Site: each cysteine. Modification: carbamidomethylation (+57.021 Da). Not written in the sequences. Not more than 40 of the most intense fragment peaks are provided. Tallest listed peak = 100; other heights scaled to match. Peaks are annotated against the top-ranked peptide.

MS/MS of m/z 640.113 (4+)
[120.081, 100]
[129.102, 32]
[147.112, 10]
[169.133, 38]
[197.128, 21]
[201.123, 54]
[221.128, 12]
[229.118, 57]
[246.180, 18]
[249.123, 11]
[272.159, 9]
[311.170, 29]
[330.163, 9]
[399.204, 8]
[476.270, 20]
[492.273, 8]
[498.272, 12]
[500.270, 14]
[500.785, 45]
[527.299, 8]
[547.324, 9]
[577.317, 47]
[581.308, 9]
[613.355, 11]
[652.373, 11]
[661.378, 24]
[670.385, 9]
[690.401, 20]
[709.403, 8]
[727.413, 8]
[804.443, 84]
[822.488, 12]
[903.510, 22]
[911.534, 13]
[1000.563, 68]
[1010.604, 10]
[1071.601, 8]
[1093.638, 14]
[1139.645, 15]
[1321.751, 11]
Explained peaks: 147.112: y1, 246.180: y2, 476.270: y4, 577.317: y5, 690.401: y6, 804.443: y7, 903.510: y8, 1000.563: y9, 500.785: y9^2+, 1071.601: y10, 229.118: b2, 330.163: b3, 500.270: b5, 613.355: b6, 1139.645: b11, 670.385: b13^2+, 129.102: y1-H2O, 492.273: y9-NH3^2+, 527.299: y10-H2O^2+, 1321.751: b13-H2O, 661.378: b13-H2O^2+, 201.123: a2, 169.133: PV-CO internal, 197.128: PV internal, 221.128: TF-CO internal, 249.123: TF internal, 272.159: TGI internal, 311.170: PVN internal, 399.204: PGML internal, 498.272: PGMLV internal, 120.081: Imm-F
Plausible peptides:
* VETGILKPGMLVTFAPVNLTTEVK	almost certain
Modified residues: none
Molecular formula: C117H197N27O34S
Intensity explained: 90%
Precursor neutral mass: 2556.423 Da
Order not shown by the fragments: V1-E2, G4-I5, K7-L11, V12-T13, T21-E22

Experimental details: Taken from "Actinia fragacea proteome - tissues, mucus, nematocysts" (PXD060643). The material is from Actinia fragacea. Recorded for this sample: material: nematocysts; extract: SDT buffer protein extract, trypsin digest. Protein digestion was performed with trypsin. Recorded on Q Exactive HF.